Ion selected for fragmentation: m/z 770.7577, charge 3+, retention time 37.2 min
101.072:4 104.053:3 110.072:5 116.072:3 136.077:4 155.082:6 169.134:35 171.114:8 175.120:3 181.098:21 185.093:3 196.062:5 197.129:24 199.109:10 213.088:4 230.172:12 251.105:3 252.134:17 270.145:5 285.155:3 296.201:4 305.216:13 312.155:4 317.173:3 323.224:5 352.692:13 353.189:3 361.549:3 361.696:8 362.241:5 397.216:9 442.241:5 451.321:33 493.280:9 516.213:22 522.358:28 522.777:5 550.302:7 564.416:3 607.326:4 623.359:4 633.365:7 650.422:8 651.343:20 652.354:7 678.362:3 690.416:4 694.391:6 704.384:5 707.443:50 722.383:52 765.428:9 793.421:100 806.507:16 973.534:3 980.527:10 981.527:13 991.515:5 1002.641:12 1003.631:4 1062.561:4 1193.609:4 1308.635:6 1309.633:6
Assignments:
451.321 → y(1) +K(tmtpro)
522.358 → y(2) +A
650.422 → y(3) +Q
707.443 → y(4) +G
806.507 → y(5) +V
1002.641 → y(7) +PV
362.241 → b(1) +(tmtpro)-G
493.280 → b(2) +M
550.302 → b(3) +G
651.343 → b(4) +T
722.383 → b(5) +A
793.421 → b(6) +A
991.515 → b(8) +PT
1062.561 → b(9) +A
1193.609 → b(10) +M
1308.635 → b(11) +D
690.416 → y(4)-NH3
704.384 → b(5)-H2O
694.391 → a(5)
765.428 → a(6)
169.134 → internal PV-CO
171.114 → internal PT-CO
181.098 → internal PT-H2O
185.093 → internal DP-CO
197.129 → internal PV
199.109 → internal PT
213.088 → internal DP
252.134 → internal APT-H2O
270.145 → internal APT
285.155 → internal VGQ
296.201 → internal PVV
312.155 → internal DPV
516.213 → internal PTAMD
101.072 → imm Q
104.053 → imm M
305.216 → whole tag
1309.633 → b(11) iso1
Assignment: (tmtpro)-GMGTAAPTAMDPVVGQAK(tmtpro) [secure, 99%]
Molecular formula: C87[13C]14H170N22[15N]4O30S2
Backbone bonds with an ion: 15 of 17
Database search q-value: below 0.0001
Precursor neutral mass: 2309.251 Da
Order not shown by the fragments: P7-T8, P12-V13

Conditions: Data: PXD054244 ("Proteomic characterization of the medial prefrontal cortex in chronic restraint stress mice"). The sample derives from Mus musculus. The sample: material: medial prefrontal cortex. Proteolysis was carried out with trypsin. Spectrometer: Orbitrap Fusion Lumos.